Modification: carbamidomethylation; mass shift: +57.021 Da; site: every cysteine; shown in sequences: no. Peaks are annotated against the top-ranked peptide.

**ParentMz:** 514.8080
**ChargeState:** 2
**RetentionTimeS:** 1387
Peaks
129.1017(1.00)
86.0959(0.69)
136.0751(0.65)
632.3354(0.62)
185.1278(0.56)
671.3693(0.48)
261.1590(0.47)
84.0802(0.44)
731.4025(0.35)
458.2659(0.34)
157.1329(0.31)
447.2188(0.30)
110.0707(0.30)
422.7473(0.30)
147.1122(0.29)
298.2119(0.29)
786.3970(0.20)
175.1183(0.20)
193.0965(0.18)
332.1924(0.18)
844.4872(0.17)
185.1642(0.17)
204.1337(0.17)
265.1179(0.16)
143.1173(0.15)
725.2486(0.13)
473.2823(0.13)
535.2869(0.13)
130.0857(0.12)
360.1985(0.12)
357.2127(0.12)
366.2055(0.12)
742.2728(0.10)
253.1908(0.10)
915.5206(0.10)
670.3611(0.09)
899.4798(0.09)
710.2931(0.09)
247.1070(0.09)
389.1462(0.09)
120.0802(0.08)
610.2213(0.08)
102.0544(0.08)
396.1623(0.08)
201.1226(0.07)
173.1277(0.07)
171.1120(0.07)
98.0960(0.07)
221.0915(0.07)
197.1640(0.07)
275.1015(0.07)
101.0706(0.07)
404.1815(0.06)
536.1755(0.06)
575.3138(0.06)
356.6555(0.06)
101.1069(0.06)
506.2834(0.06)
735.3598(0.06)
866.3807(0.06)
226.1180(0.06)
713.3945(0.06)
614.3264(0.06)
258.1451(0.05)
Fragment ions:
129.1017	y1-H2O
86.0959	imm L/I
632.3354	y7
185.1278	b2
84.0802	imm K-NH3
731.4025	y8
458.2659	y10++
157.1329	a2
447.2188	y5
422.7473	y9++
147.1122	y1
298.2119	b3
332.1924	y4
844.4872	y9
204.1337	y2
130.0857	y1-NH3
366.2055	y8++
915.5206	y10
575.3138	y6
101.1069	imm K
258.1451	y3-NH3
Putative peptide: IALVGKN[+0.9840]GAGK
Probability correct: 0.99
Runners-up: n/a
Molecular formula: C45H81N13O14 | Monoisotopic mass: 1027.6026 Da | Precursor error: -1.1 ppm | Bonds covered: 9 of 10 | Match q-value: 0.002 | Observed mass: 1027.601 Da | Residues whose order the peaks leave open: G8-A9

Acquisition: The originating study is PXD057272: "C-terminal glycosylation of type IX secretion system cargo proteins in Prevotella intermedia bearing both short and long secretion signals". Sample: Prevotella intermedia ATCC 25611 = DSM 20706. Conditions of this sample: strain: ATCC 25611; medium: brain-heart infusion and tryptic soy broth with hemin, vitamin K and cysteine; time: 24 h growth. Cleavage enzyme: trypsin. Acquired on Orbitrap Fusion Lumos.